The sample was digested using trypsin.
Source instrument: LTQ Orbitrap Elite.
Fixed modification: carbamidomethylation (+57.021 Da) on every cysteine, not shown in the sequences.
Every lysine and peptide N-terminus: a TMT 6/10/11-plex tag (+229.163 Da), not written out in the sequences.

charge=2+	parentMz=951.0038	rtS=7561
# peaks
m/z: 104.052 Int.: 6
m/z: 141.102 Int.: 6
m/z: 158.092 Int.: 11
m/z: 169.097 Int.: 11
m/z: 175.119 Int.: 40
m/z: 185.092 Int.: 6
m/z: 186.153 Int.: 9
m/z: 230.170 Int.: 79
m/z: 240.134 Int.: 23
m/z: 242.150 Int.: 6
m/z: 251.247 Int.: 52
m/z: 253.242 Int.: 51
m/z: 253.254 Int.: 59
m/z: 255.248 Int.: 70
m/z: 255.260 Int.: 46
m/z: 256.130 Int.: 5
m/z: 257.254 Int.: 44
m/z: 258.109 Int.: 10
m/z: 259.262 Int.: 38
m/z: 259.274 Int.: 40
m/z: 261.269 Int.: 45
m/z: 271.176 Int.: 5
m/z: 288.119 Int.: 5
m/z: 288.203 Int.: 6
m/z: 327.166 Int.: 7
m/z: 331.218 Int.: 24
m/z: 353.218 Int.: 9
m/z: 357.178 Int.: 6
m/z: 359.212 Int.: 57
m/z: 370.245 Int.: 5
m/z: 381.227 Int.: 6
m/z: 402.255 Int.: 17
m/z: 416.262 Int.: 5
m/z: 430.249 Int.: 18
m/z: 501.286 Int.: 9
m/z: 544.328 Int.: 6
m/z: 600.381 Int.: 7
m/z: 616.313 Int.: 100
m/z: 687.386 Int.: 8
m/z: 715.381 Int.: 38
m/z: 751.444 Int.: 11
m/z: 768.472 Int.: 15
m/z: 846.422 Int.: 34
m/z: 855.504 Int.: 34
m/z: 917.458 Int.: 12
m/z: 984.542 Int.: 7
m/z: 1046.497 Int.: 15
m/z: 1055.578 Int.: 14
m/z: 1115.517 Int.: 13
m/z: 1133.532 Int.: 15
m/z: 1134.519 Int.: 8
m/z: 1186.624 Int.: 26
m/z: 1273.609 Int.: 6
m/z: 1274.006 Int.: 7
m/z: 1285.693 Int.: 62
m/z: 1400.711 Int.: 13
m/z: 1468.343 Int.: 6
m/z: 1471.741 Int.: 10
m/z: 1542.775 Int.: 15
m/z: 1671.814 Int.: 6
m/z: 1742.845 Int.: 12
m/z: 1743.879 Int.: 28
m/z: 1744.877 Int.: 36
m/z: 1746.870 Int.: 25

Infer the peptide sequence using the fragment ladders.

A neutral mass of 1899.993 Da follows from the precursor at m/z 951.0038 with charge 2+.

y series (read from the C-terminus; start 19.018, water plus a proton):
y1 175.119: +156.101 = R
y2 288.203: +113.084 = L/I
y3 416.262: +128.059 = Q
y5 600.381: +184.119 = a gap that may be A + L/I (this step gives no order)
y7 768.472: +168.091 = a gap that may be A + P (this step gives no order)
y8 855.504: +87.032 = S
y9 984.542: +129.038 = E
y10 1055.578: +71.036 = A
y11 1186.624: +131.046 = M
y12 1285.693: +99.069 = V
y13 1400.711: +115.018 = D
Spacing between the final y ion and MH+: 500.29 = a gap that may be D + R, after taking off the terminal +229.16 (this step gives no order)

b-ion ladder, read starting at the N-terminus, from a single proton (1.007):
b1 359.212: +358.205 = E with the terminal +229.16
b2 430.249: +71.037 = A
b3 501.286: +71.037 = A
b4 616.313: +115.027 = D
b5 715.381: +99.068 = V
b6 846.422: +131.041 = M
b7 917.458: +71.036 = A
b8 1046.497: +129.039 = E
b9 1133.532: +87.035 = S

Combined: EAADVMAES<168.091><184.119>QLR. These steps give only the mass of each gap. Any L could be I.

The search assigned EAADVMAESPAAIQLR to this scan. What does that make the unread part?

168.091 = PA (calculated 168.090)
184.119 = AI (calculated 184.121)
Whole peptide: calculated 1899.993 Da, measured 1899.993.

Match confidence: 99%
Marked peaks: {"104.052": "imm(M)", "141.102": "int(PA-CO)", "158.092": "y1-NH3", "169.097": "int(PA)", "175.119": "y1", "185.092": "int(SP)", "230.170": "cleaved tag", "240.134": "int(PAA)", "242.150": "int(IQ)", "256.130": "int(SPA)", "258.109": "int(AAD)", "271.176": "y2-NH3", "288.119": "int(AES)", "288.203": "y2", "327.166": "int(SPAA)", "331.218": "a1", "353.218": "int(PAAI)", "357.178": "int(AADV)", "359.212": "b1", "402.255": "a2", "416.262": "y3", "430.249": "b2", "501.286": "b3", "600.381": "y5", "616.313": "b4", "687.386": "a5", "715.381": "b5", "751.444": "y7-NH3", "768.472": "y7", "846.422": "b6", "855.504": "y8", "917.458": "b7", "984.542": "y9", "1046.497": "b8", "1055.578": "y10", "1115.517": "b9-H2O", "1133.532": "b9", "1186.624": "y11", "1285.693": "y12", "1400.711": "y13"}